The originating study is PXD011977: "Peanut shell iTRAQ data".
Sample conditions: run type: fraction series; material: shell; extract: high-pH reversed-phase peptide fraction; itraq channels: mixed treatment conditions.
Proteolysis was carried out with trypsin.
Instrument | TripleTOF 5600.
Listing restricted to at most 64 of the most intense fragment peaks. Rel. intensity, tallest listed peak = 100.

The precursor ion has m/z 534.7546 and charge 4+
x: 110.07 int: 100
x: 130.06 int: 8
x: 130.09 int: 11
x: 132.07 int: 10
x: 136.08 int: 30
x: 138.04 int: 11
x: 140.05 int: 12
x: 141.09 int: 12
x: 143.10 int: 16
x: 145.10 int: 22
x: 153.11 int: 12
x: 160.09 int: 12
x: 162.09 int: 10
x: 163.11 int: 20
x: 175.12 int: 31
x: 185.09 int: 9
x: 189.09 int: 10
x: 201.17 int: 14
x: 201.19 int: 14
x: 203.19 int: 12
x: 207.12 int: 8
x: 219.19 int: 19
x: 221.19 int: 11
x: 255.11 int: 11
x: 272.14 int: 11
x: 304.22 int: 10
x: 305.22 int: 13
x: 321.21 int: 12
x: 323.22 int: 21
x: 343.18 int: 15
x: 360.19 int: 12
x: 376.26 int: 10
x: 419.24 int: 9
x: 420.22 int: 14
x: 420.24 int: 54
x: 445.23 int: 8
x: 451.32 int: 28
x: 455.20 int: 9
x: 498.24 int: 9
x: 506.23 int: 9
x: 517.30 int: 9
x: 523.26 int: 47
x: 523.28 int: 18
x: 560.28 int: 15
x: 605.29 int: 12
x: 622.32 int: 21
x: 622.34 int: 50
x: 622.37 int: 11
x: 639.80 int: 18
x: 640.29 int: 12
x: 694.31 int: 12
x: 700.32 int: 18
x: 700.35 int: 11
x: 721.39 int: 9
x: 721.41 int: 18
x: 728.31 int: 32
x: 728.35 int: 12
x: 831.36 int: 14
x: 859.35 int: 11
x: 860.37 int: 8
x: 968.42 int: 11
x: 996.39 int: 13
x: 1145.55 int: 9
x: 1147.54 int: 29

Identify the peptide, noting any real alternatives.
1) (+304.21)-DPEDRTEMHVVYANR (confidence 0.99)

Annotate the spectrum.
110.07: imm H
420.24: b1
622.34: y5
523.26: y4
175.12: y1
136.08: imm Y
1147.54: b7
721.41: y6
639.80: b8²⁺
343.18: y3-NH3
305.22: cleaved tag
360.19: y3
272.14: y2-NH3
506.23: y4-NH3
498.24: internal-PEDR
517.30: b2

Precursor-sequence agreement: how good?
By calculation the m/z is 534.7666, which means an error of -22.4 ppm.

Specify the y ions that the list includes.
y1, y3, y4, y5 and y6.